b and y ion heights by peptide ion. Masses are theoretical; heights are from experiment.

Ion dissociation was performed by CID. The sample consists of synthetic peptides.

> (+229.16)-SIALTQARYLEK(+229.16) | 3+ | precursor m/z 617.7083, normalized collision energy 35
m/z 188.642: 3 "y1 2+"
m/z 309.705: 1 "y3 2+"
m/z 317.202: 24 "b1"
m/z 376.276: 88 "y1"
m/z 430.286: 30 "b2"
m/z 469.287: 6 "y5 2+"
m/z 501.323: 100 "b3"
m/z 504.806: 10 "y6 2+"
m/z 505.318: 80 "y2"
m/z 535.830: 84 "b8 2+"
m/z 568.835: 7 "y7 2+"
m/z 673.903: 15 "b10 2+"
m/z 675.901: 34 "y9 2+"
m/z 711.419: 70 "y10 2+"
m/z 715.455: 26 "b5"
m/z 738.425: 84 "b11 2+"
m/z 767.961: 77 "y11 2+"
m/z 781.466: 83 "y4"
m/z 843.514: 16 "b6"
m/z 914.551: 15 "b7"
m/z 937.567: 2 "y5"
m/z 1008.604: 1 "y6"
m/z 1070.652: 1 "b8"
m/z 1237.710: 3 "y8"
m/z 1346.799: 2 "b10"
m/z 1350.794: 1 "y9"
m/z 1475.842: 2 "b11"

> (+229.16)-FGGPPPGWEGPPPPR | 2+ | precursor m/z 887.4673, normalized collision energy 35
m/z 369.224: 5 "y3"
m/z 377.239: 19 "b1"
m/z 434.260: 24 "b2"
m/z 466.277: 8 "y4"
m/z 491.282: 52 "b3"
m/z 545.277: 6 "y10 2+"
m/z 563.330: 16 "y5"
m/z 588.334: 16 "b4"
m/z 593.804: 10 "y11 2+"
m/z 620.352: 100 "y6"
m/z 642.330: 12 "y12 2+"
m/z 685.387: 2 "b5"
m/z 749.394: 9 "y7"
m/z 839.461: 15 "b7"
m/z 935.473: 6 "y8"
m/z 992.495: 9 "y9"
m/z 1025.541: 16 "b8"
m/z 1089.548: 28 "y10"
m/z 1154.583: 68 "b9"
m/z 1186.600: 29 "y11"
m/z 1211.605: 30 "b10"
m/z 1283.653: 56 "y12"
m/z 1308.657: 10 "b11"
m/z 1340.675: 20 "y13"
m/z 1397.696: 42 "y14"
m/z 1405.710: 1 "b12"
m/z 1599.816: 2 "b14"

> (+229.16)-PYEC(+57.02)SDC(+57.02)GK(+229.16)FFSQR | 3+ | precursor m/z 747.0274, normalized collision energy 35
m/z 390.210: 3 "y3"
m/z 490.286: 5 "b2"
m/z 521.306: 2 "y6 2+"
m/z 537.278: 2 "y4"
m/z 549.817: 3 "y7 2+"
m/z 619.329: 11 "b3"
m/z 629.832: 100 "y8 2+"
m/z 684.346: 4 "y5"
m/z 687.345: 3 "y9 2+"
m/z 730.861: 5 "y10 2+"
m/z 778.368: 11 "b9 2+"
m/z 779.360: 4 "b4"
m/z 810.877: 17 "y11 2+"
m/z 851.902: 15 "b10 2+"
m/z 866.392: 4 "b5"
m/z 875.398: 4 "y12 2+"
m/z 925.436: 14 "b11 2+"
m/z 956.930: 4 "y13 2+"
m/z 968.952: 6 "b12 2+"
m/z 981.419: 44 "b6"
m/z 1032.982: 19 "b13 2+"
m/z 1041.604: 44 "y6"
m/z 1098.626: 1 "y7"
m/z 1258.656: 3 "y8"

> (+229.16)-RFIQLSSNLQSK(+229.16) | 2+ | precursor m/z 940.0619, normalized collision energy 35
m/z 376.276: 96 "y1"
m/z 386.271: 28 "b1"
m/z 463.308: 100 "y2"
m/z 487.803: 15 "b6 2+"
m/z 496.782: 2 "y7 2+"
m/z 531.319: 4 "b7 2+"
m/z 533.340: 19 "b2"
m/z 588.340: 28 "b8 2+"
m/z 591.366: 51 "y3"
m/z 617.354: 2 "y9 2+"
m/z 644.882: 19 "b9 2+"
m/z 646.424: 23 "b3"
m/z 673.896: 4 "y10 2+"
m/z 704.450: 53 "y4"
m/z 708.912: 36 "b10 2+"
m/z 747.430: 6 "y11 2+"
m/z 752.428: 23 "b11 2+"
m/z 774.482: 38 "b4"
m/z 818.493: 47 "y5"
m/z 887.566: 53 "b5"
m/z 905.525: 87 "y6"
m/z 974.598: 23 "b6"
m/z 992.557: 96 "y7"
m/z 1061.630: 17 "b7"
m/z 1105.641: 62 "y8"
m/z 1175.673: 55 "b8"
m/z 1233.700: 40 "y9"
m/z 1288.757: 36 "b9"
m/z 1346.784: 34 "y10"
m/z 1416.816: 53 "b10"
m/z 1493.853: 60 "y11"
m/z 1503.848: 32 "b11"

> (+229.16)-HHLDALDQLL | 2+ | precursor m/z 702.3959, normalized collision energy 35
m/z 367.229: 4 "b1"
m/z 373.245: 1 "y3"
m/z 402.222: 5 "b5 2+"
m/z 458.764: 5 "b6 2+"
m/z 504.288: 3 "b2"
m/z 516.277: 21 "b7 2+"
m/z 580.307: 100 "b8 2+"
m/z 617.372: 4 "b3"
m/z 636.849: 53 "b9 2+"
m/z 672.393: 2 "y6"
m/z 732.399: 5 "b4"
m/z 803.436: 4 "b5"
m/z 916.520: 8 "b6"
m/z 1031.547: 10 "b7"
m/z 1037.563: 1 "y9"
m/z 1159.606: 1 "b8"

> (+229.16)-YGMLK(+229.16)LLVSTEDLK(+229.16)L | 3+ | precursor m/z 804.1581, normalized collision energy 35
m/z 301.726: 2 "y3 2+"
m/z 359.239: 2 "y4 2+"
m/z 393.234: 6 "b1"
m/z 450.255: 2 "b2"
m/z 489.360: 13 "y2"
m/z 517.800: 3 "y7 2+"
m/z 526.322: 22 "b5 2+"
m/z 567.334: 5 "y8 2+"
m/z 581.295: 6 "b3"
m/z 582.864: 49 "b6 2+"
m/z 602.444: 38 "y3"
m/z 623.876: 13 "y9 2+"
m/z 639.406: 83 "b7 2+"
m/z 680.418: 10 "y10 2+"
m/z 688.941: 100 "b8 2+"
m/z 694.380: 5 "b4"
m/z 717.471: 23 "y4"
m/z 732.457: 27 "b9 2+"
m/z 782.980: 43 "b10 2+"
m/z 846.513: 14 "y5"
m/z 847.502: 24 "b11 2+"
m/z 859.047: 7 "y11 2+"
m/z 905.015: 48 "b12 2+"
m/z 915.589: 6 "y12 2+"
m/z 947.561: 10 "y6"
m/z 961.557: 8 "b13 2+"
m/z 981.110: 1 "y13 2+"
m/z 1009.620: 15 "y14 2+"
m/z 1034.593: 45 "y7"
m/z 1051.637: 3 "b5"
m/z 1133.661: 25 "y8"
m/z 1164.722: 4 "b6"
m/z 1246.746: 6 "y9"
m/z 1277.806: 1 "b7"
m/z 1359.830: 5 "y10"
m/z 1376.874: 5 "b8"
m/z 1463.906: 1 "b9"

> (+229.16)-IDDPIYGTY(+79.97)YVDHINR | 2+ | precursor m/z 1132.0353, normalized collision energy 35
m/z 343.254: 3 "b1"
m/z 402.246: 2 "y3"
m/z 458.281: 27 "b2"
m/z 539.305: 37 "y4"
m/z 573.308: 100 "b3"
m/z 630.774: 4 "y9 2+"
m/z 654.332: 3 "y5"
m/z 659.285: 6 "y10 2+"
m/z 670.361: 2 "b4"
m/z 740.816: 2 "y11 2+"
m/z 753.400: 2 "y6"
m/z 783.445: 10 "b5"
m/z 797.359: 1 "y12 2+"
m/z 845.885: 2 "y13 2+"
m/z 903.398: 4 "y14 2+"
m/z 916.464: 5 "y7"
m/z 931.416: 3 "b13 2+"
m/z 946.508: 14 "b6"
m/z 960.912: 5 "y15 2+"
m/z 987.958: 3 "b14 2+"
m/z 1003.530: 8 "b7"
m/z 1044.979: 7 "b15 2+"
m/z 1104.578: 15 "b8"
m/z 1159.493: 3 "y8"
m/z 1260.541: 2 "y9"
m/z 1317.562: 15 "y10"
m/z 1347.607: 3 "b9"
m/z 1480.626: 10 "y11"
m/z 1510.670: 2 "b10"
m/z 1593.710: 15 "y12"
m/z 1609.739: 2 "b11"
m/z 1690.762: 72 "y13"
m/z 1724.766: 20 "b12"
m/z 1805.789: 11 "y14"
m/z 1861.825: 1 "b13"
m/z 1920.816: 2 "y15"
m/z 1974.909: 1 "b14"

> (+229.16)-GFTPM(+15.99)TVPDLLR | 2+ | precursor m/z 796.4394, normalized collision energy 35
m/z 287.192: 8 "b1"
m/z 288.203: 3 "y2"
m/z 401.287: 100 "y3"
m/z 407.245: 11 "y7 2+"
m/z 434.260: 25 "b2"
m/z 516.314: 2 "y4"
m/z 529.289: 2 "y9 2+"
m/z 535.308: 63 "b3"
m/z 579.813: 1 "y10 2+"
m/z 613.367: 35 "y5"
m/z 632.361: 3 "b4"
m/z 653.347: 1 "y11 2+"
m/z 712.435: 17 "y6"
m/z 779.396: 46 "b5"
m/z 813.483: 7 "y7"
m/z 880.444: 6 "b6"
m/z 979.512: 37 "b7"
m/z 1057.571: 35 "y9"
m/z 1076.565: 2 "b8"
m/z 1158.619: 9 "y10"
m/z 1191.592: 55 "b9"
m/z 1304.676: 3 "b10"
m/z 1305.687: 4 "y11"
m/z 1417.760: 9 "b11"

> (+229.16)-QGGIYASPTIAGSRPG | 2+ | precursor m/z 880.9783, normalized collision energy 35
m/z 329.193: 1 "y3"
m/z 358.229: 23 "b1"
m/z 415.250: 13 "b2"
m/z 416.225: 3 "y4"
m/z 471.754: 1 "y10 2+"
m/z 472.272: 30 "b3"
m/z 473.247: 11 "y5"
m/z 544.284: 13 "y6"
m/z 585.356: 41 "b4"
m/z 657.368: 6 "y7"
m/z 702.367: 1 "y15 2+"
m/z 748.419: 45 "b5"
m/z 758.416: 5 "y8"
m/z 794.936: 100 "b14 2+"
m/z 819.456: 48 "b6"
m/z 843.462: 11 "b15 2+"
m/z 855.468: 46 "y9"
m/z 906.488: 43 "b7"
m/z 942.500: 42 "y10"
m/z 1013.537: 38 "y11"
m/z 1104.589: 11 "b9"
m/z 1176.601: 63 "y12"
m/z 1217.673: 13 "b10"
m/z 1288.710: 11 "b11"
m/z 1289.685: 13 "y13"
m/z 1345.731: 4 "b12"
m/z 1346.706: 15 "y14"
m/z 1403.728: 46 "y15"
m/z 1432.763: 4 "b13"
m/z 1588.865: 2 "b14"

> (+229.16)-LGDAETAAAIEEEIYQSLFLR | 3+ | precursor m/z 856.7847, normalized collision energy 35
m/z 288.203: 13 "y2"
m/z 343.254: 5 "b1"
m/z 400.276: 3 "b2"
m/z 435.271: 100 "y3"
m/z 463.758: 10 "y7 2+"
m/z 520.300: 7 "y8 2+"
m/z 548.355: 34 "y4"
m/z 584.822: 2 "y9 2+"
m/z 635.388: 52 "y5"
m/z 649.343: 2 "y10 2+"
m/z 713.864: 5 "y11 2+"
m/z 715.382: 5 "b5"
m/z 763.446: 33 "y6"
m/z 770.406: 7 "y12 2+"
m/z 805.925: 7 "y13 2+"
m/z 816.430: 7 "b6"
m/z 841.443: 8 "y14 2+"
m/z 876.962: 3 "y15 2+"
m/z 887.467: 10 "b7"
m/z 926.509: 31 "y7"
m/z 927.486: 23 "y16 2+"
m/z 958.504: 18 "b8"
m/z 992.007: 3 "y17 2+"
m/z 1027.526: 7 "y18 2+"
m/z 1029.541: 20 "b9"
m/z 1039.594: 10 "y8"
m/z 1085.039: 2 "y19 2+"
m/z 1113.550: 3 "y20 2+"
m/z 1142.625: 64 "b10"
m/z 1168.636: 5 "y9"
m/z 1271.668: 5 "b11"
m/z 1297.679: 3 "y10"
m/z 1400.711: 3 "b12"
m/z 1426.721: 5 "y11"
m/z 1529.753: 5 "b13"
m/z 1539.805: 3 "y12"
m/z 1642.837: 7 "b14"
m/z 1805.901: 2 "b15"

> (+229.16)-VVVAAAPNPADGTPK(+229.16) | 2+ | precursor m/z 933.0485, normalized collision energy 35
m/z 329.239: 11 "b1"
m/z 376.276: 4 "y1"
m/z 428.307: 20 "b2"
m/z 473.328: 41 "y2"
m/z 527.375: 26 "b3"
m/z 563.309: 1 "y9 2+"
m/z 574.376: 2 "y3"
m/z 598.413: 37 "b4"
m/z 631.398: 57 "y4"
m/z 669.450: 62 "b5"
m/z 740.487: 100 "b6"
m/z 746.425: 5 "y5"
m/z 837.540: 1 "b7"
m/z 914.514: 16 "y7"
m/z 951.582: 9 "b8"
m/z 1028.557: 3 "y8"
m/z 1119.672: 3 "b10"
m/z 1125.610: 92 "y9"
m/z 1196.647: 26 "y10"
m/z 1234.699: 36 "b11"
m/z 1267.684: 16 "y11"
m/z 1291.721: 2 "b12"
m/z 1338.721: 17 "y12"
m/z 1392.768: 14 "b13"
m/z 1437.790: 10 "y13"
m/z 1536.858: 8 "y14"

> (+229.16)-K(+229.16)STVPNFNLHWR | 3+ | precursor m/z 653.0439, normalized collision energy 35
m/z 249.632: 1 "y3 2+"
m/z 294.218: 5 "b1 2+"
m/z 337.734: 8 "b2 2+"
m/z 361.198: 11 "y2"
m/z 363.196: 1 "y5 2+"
m/z 388.258: 81 "b3 2+"
m/z 437.792: 100 "b4 2+"
m/z 486.318: 5 "b5 2+"
m/z 493.751: 18 "y7 2+"
m/z 498.257: 11 "y3"
m/z 542.278: 51 "y8 2+"
m/z 543.340: 26 "b6 2+"
m/z 587.428: 14 "b1"
m/z 591.812: 16 "y9 2+"
m/z 611.341: 16 "y4"
m/z 616.874: 26 "b7 2+"
m/z 642.336: 33 "y10 2+"
m/z 674.460: 28 "b2"
m/z 685.852: 2 "y11 2+"
m/z 725.384: 14 "y5"
m/z 730.437: 35 "b9 2+"
m/z 775.508: 13 "b3"
m/z 798.967: 16 "b10 2+"
m/z 872.453: 12 "y6"
m/z 874.576: 37 "b4"
m/z 892.006: 22 "b11 2+"
m/z 986.495: 7 "y7"
m/z 1083.548: 74 "y8"
m/z 1085.672: 15 "b6"
m/z 1182.617: 6 "y9"
m/z 1232.740: 1 "b7"
m/z 1370.696: 2 "y11"
m/z 1459.867: 2 "b9"

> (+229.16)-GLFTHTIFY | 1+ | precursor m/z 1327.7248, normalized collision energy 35
m/z 400.276: 4 "b2"
m/z 547.344: 13 "b3"
m/z 648.392: 20 "b4"
m/z 680.340: 2 "y5"
m/z 781.388: 1 "y6"
m/z 785.451: 31 "b5"
m/z 886.498: 52 "b6"
m/z 928.456: 1 "y7"
m/z 999.582: 77 "b7"
m/z 1041.540: 1 "y8"
m/z 1146.651: 100 "b8"

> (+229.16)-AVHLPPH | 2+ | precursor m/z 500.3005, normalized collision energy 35
m/z 156.077: 14 "y1"
m/z 253.130: 6 "y2"
m/z 325.713: 6 "b4 2+"
m/z 350.182: 72 "y3"
m/z 374.239: 10 "b5 2+"
m/z 400.276: 5 "b2"
m/z 422.766: 1 "b6 2+"
m/z 463.266: 8 "y4"
m/z 537.335: 23 "b3"
m/z 650.419: 100 "b4"
m/z 747.471: 7 "b5"